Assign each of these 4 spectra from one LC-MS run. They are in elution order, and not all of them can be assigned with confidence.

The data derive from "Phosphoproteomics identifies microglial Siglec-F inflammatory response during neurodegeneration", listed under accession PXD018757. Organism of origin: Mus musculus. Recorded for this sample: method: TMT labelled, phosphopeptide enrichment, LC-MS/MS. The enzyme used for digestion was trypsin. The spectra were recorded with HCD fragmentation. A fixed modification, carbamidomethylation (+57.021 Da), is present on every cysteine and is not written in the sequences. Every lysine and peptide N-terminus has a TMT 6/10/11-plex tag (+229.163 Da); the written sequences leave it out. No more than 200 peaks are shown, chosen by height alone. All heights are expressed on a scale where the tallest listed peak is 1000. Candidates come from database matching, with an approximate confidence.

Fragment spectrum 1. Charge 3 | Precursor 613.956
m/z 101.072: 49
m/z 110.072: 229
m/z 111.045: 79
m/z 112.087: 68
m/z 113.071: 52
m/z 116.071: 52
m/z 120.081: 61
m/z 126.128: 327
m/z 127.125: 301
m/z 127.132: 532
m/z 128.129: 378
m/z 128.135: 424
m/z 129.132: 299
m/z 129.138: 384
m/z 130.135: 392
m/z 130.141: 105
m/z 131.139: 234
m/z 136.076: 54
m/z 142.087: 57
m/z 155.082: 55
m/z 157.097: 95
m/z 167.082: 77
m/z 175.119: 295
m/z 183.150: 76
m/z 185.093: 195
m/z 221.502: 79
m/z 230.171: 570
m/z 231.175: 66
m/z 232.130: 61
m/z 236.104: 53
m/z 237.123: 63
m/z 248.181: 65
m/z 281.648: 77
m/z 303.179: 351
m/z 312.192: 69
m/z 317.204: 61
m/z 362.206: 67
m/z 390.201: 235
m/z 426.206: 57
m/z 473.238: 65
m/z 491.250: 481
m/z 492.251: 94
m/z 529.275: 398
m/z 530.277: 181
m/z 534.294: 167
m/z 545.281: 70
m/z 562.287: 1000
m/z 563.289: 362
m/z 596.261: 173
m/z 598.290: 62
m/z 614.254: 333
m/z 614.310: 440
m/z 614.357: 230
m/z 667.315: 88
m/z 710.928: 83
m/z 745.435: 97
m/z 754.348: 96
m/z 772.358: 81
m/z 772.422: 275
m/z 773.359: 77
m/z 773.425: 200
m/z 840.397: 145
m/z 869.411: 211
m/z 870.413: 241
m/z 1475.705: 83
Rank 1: CTAPLTPSSS[Phospho]PEQR (highly likely, 90%)
PTMs: phosphorylation on S10
Theoretical neutral mass: 1838.8437 Da
Protein match: Serine/threonine-protein phosphatase 6 regulatory subunit 3 (Ppp6r3, Q922D4)
Location: 815-828
Labelled peaks:
- y1, 175.119
- y2, 303.179
- y4, 529.275
- b1, 390.201
- b2, 491.250
- b3, 562.287
- b5, 772.422
- y5-H3PO4, 598.290
- y7-H3PO4, 772.358
- y8-H3PO4, 869.411
- b2-H2O, 473.238
- a1, 362.206
- a3, 534.294
- PS-CO internal, 157.097
- PS-H2O internal, 167.082
- PS internal, 185.093
- PLT internal, 312.192
- imm. Q, 101.072
- imm. R-NH3, 112.087
- intact tag, 230.171
- tag reporter, 126.128
- tag reporter, 127.125
- tag reporter, 127.132
- tag reporter, 128.129
- tag reporter, 128.135
- tag reporter, 129.132
- tag reporter, 129.138
- tag reporter, 130.135
- tag reporter, 130.141
- tag reporter, 131.139
- intact tag M+1, 231.175
- b2 M+1, 492.251
- y4 M+1, 530.277
- b3 M+1, 563.289
- y7-H3PO4 M+1, 773.359
- b5 M+1, 773.425

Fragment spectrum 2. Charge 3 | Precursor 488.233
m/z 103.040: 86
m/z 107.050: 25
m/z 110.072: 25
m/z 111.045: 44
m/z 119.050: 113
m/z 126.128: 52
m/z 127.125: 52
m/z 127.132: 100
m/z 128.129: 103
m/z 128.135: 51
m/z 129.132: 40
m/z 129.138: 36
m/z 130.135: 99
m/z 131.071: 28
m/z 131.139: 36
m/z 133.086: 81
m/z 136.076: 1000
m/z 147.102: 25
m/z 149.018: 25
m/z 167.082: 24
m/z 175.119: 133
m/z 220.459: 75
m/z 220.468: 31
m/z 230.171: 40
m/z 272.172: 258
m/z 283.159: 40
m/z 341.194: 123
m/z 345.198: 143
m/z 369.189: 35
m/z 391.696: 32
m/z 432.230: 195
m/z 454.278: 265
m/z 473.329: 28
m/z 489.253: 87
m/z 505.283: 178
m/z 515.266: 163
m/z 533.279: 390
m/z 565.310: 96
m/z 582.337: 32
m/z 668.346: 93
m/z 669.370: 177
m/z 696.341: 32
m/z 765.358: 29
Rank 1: DSTYSQLS[Phospho]PR (almost certain, 99%)
PTMs: phosphorylation on S8
Theoretical neutral mass: 1461.6704 Da
Protein match: Protein phosphatase 1 regulatory subunit 29 (Elfn2, Q68FM6)
Location: 743-752
Labelled peaks:
- y1, 175.119
- y2, 272.172
- b1, 345.198
- b2, 432.230
- b3, 533.279
- b4, 696.341
- y3-H3PO4, 341.194
- y4-H3PO4, 454.278
- y5-H3PO4, 582.337
- y6-H3PO4, 669.370
- b3-H2O, 515.266
- b5-H2O, 765.358
- a3, 505.283
- a4, 668.346
- imm. Y, 136.076
- intact tag, 230.171
- tag reporter, 126.128
- tag reporter, 127.125
- tag reporter, 127.132
- tag reporter, 128.129
- tag reporter, 128.135
- tag reporter, 129.132
- tag reporter, 129.138
- tag reporter, 130.135
- tag reporter, 131.139

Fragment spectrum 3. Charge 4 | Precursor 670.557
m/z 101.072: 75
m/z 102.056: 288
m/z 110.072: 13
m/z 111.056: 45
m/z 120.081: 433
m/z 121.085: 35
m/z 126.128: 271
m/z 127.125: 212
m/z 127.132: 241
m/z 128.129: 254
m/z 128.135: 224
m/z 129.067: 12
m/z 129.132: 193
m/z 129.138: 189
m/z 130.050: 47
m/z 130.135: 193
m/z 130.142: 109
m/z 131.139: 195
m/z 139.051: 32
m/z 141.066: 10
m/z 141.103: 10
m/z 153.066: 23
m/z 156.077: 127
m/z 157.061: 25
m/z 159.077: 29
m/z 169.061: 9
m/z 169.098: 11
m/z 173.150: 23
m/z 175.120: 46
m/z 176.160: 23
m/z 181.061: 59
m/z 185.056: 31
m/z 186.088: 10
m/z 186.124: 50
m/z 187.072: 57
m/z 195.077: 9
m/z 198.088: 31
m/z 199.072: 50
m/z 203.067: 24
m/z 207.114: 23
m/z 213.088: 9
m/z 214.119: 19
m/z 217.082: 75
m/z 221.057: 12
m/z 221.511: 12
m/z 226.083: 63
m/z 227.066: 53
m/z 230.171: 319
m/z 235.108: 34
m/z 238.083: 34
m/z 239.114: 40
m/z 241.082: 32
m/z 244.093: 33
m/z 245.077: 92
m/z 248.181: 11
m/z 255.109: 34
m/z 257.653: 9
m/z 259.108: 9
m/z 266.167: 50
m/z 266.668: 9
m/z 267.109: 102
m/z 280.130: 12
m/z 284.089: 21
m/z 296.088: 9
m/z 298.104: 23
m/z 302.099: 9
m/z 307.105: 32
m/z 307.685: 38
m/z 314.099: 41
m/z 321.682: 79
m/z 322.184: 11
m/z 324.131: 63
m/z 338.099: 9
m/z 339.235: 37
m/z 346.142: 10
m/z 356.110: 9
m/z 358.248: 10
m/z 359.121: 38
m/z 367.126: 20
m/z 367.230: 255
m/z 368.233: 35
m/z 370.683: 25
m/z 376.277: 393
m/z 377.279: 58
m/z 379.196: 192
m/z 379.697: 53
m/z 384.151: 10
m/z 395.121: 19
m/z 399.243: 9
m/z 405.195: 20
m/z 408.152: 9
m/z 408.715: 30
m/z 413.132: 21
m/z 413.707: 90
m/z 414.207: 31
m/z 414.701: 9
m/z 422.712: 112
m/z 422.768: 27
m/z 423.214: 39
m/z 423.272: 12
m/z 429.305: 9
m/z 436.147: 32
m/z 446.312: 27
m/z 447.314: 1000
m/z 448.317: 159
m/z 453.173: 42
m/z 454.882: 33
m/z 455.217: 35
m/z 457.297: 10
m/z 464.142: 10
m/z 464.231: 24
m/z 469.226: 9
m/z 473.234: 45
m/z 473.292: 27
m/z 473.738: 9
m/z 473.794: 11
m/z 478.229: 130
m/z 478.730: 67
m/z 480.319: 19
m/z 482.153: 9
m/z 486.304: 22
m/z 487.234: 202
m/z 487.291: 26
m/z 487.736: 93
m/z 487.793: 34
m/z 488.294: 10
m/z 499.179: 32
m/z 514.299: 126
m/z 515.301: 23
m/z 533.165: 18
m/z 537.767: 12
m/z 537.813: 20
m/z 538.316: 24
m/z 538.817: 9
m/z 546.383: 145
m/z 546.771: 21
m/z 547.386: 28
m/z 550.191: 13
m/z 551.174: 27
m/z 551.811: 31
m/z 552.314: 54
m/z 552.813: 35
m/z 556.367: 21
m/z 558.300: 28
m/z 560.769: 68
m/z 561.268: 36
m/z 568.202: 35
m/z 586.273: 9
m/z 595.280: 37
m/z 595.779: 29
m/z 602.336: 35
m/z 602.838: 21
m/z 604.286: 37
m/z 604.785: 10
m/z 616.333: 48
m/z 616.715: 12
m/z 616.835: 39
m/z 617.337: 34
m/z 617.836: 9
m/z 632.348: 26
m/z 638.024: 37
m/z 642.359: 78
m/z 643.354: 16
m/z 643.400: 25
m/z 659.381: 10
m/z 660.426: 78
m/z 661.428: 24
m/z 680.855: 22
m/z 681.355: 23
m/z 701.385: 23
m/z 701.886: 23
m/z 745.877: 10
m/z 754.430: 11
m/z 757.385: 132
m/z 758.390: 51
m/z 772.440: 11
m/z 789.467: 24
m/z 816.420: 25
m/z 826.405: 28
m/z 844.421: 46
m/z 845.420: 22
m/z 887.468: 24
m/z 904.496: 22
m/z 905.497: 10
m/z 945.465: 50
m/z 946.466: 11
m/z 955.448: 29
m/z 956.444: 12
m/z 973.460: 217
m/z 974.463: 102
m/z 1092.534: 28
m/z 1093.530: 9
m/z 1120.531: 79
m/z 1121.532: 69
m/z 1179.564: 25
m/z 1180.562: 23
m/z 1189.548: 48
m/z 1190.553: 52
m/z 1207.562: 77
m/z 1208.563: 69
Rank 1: HFQDSEFSSS[Phospho]QGEDENVAK (about even, 55%); or HFQDSEFSS[Phospho]SQGEDENVAK (less likely, 35%); or HFQDSEFS[Phospho]SSQGEDENVAK (less likely, 5%)
Protein match: Soluble lamin-associated protein of 75 kDa (Fam169a, Q5XG69)
Location: 339-357
Labelled peaks for the first candidate:
- y1, 376.277
- y2, 447.314
- y3, 546.383
- y4, 660.426
- y5, 789.467
- y6, 904.496
- b1, 367.230
- b2, 514.299
- b2²⁺, 257.653
- b3, 642.359
- b3²⁺, 321.682
- b4, 757.385
- b4²⁺, 379.196
- b5, 844.421
- b5²⁺, 422.712
- b6, 973.460
- b6²⁺, 487.234
- b7, 1120.531
- b7²⁺, 560.769
- b8, 1207.562
- b8²⁺, 604.286
- y2-H2O, 429.305
- y4-NH3, 643.400
- y5-NH3, 772.440
- y6-NH3, 887.468
- b4-NH3²⁺, 370.683
- b5-H2O, 826.405
- b5-H2O²⁺, 413.707
- b6-H2O, 955.448
- b6-H2O²⁺, 478.229
- b8-H2O, 1189.548
- b8-H2O²⁺, 595.280
- a1, 339.235
- a2, 486.304
- a5, 816.420
- a6, 945.465
- a7, 1092.534
- a8, 1179.564
- GE-CO internal, 159.077
- GE-H2O internal, 169.061
- DS-H2O internal, 185.056
- QG internal, 186.088
- NV-CO internal, 186.124
- GE internal, 187.072
- SE-H2O internal, 199.072
- DS internal, 203.067
- FS-CO internal, 207.114
- NV internal, 214.119
- SE internal, 217.082
- ED-H2O internal, 227.066
- FS internal, 235.108
- QD internal, 244.093
- ED internal, 245.077
- GED-H2O internal, 284.089
- GED internal, 302.099
- DEN internal, 359.121
- imm. Q, 101.072
- imm. E, 102.056
- imm. H, 110.072
- imm. F, 120.081
- intact tag, 230.171
- tag reporter, 126.128
- tag reporter, 127.125
- tag reporter, 127.132
- tag reporter, 128.129
- tag reporter, 128.135
- tag reporter, 129.132
- tag reporter, 129.138
- tag reporter, 130.135
- tag reporter, 130.142
- tag reporter, 131.139
- imm. F M+1, 121.085
- b3²⁺ M+1, 322.184
- b1 M+1, 368.233
- y1 M+1, 377.279
- b4²⁺ M+1, 379.697
- b5-H2O²⁺ M+1, 414.207
- b5²⁺ M+1, 423.214
- y2 M+1, 448.317
- b6-H2O²⁺ M+1, 478.730
- b6²⁺ M+1, 487.736
- b2 M+1, 515.301
- y3 M+1, 547.386
- b7²⁺ M+1, 561.268
- b8-H2O²⁺ M+1, 595.779
- b8²⁺ M+1, 604.785
- y4 M+1, 661.428
- b4 M+1, 758.390
- b5 M+1, 845.420
- y6 M+1, 905.497
- a6 M+1, 946.466
- b6-H2O M+1, 956.444
- b6 M+1, 974.463
- a7 M+1, 1093.530
- b7 M+1, 1121.532
- a8 M+1, 1180.562
- b8-H2O M+1, 1190.553
- b8 M+1, 1208.563

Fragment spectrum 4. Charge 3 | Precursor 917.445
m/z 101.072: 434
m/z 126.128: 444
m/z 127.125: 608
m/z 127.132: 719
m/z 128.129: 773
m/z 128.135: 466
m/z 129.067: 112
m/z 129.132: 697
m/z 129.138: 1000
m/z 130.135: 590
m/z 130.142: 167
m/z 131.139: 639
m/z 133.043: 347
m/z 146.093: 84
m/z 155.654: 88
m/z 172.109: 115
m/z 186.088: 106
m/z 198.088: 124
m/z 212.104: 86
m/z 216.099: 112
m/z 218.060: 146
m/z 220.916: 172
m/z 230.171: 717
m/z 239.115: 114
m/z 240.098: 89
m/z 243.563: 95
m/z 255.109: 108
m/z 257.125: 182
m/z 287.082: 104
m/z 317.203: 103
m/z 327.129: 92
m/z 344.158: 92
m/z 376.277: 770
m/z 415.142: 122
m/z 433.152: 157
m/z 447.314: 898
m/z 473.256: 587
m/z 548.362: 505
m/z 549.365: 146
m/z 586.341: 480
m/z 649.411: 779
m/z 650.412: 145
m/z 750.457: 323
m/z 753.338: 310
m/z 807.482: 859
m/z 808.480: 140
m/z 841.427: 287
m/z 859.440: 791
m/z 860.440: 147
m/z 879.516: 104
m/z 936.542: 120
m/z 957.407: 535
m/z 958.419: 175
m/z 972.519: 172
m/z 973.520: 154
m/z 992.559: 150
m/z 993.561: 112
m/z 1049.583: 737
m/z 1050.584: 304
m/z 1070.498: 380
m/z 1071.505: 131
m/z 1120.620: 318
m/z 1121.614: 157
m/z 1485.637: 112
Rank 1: SSS[Phospho]ISGEICGSQQAGGGAGTTTAK (about even, 55%); or SS[Phospho]SISGEICGSQQAGGGAGTTTAK (about even, 40%)
Protein match: Regulating synaptic membrane exocytosis protein 3 (Rims3, Q80U57)
Location: 20-43
Labelled peaks for the first candidate:
- y1, 376.277
- y2, 447.314
- y3, 548.362
- y4, 649.411
- y5, 750.457
- y6, 807.482
- y9, 992.559
- y10, 1049.583
- y11, 1120.620
- b1, 317.203
- b7, 957.407
- b8, 1070.498
- b3-H3PO4, 473.256
- b4-H3PO4, 586.341
- b5-H2O, 753.338
- b7-H3PO4, 859.440
- b8-H3PO4, 972.519
- AG internal, 129.067
- AGG internal, 186.088
- SQ-H2O internal, 198.088
- SQ internal, 216.099
- CG internal, 218.060
- QQ internal, 257.125
- SQQ internal, 344.158
- CGSQ internal, 433.152
- imm. Q, 101.072
- imm. C(cam), 133.043
- intact tag, 230.171
- tag reporter, 126.128
- tag reporter, 127.125
- tag reporter, 127.132
- tag reporter, 128.129
- tag reporter, 128.135
- tag reporter, 129.132
- tag reporter, 129.138
- tag reporter, 130.135
- tag reporter, 130.142
- tag reporter, 131.139
- y3 M+1, 549.365
- y4 M+1, 650.412
- y6 M+1, 808.480
- b7-H3PO4 M+1, 860.440
- b7 M+1, 958.419
- b8-H3PO4 M+1, 973.520
- y9 M+1, 993.561
- y10 M+1, 1050.584
- b8 M+1, 1071.505
- y11 M+1, 1121.614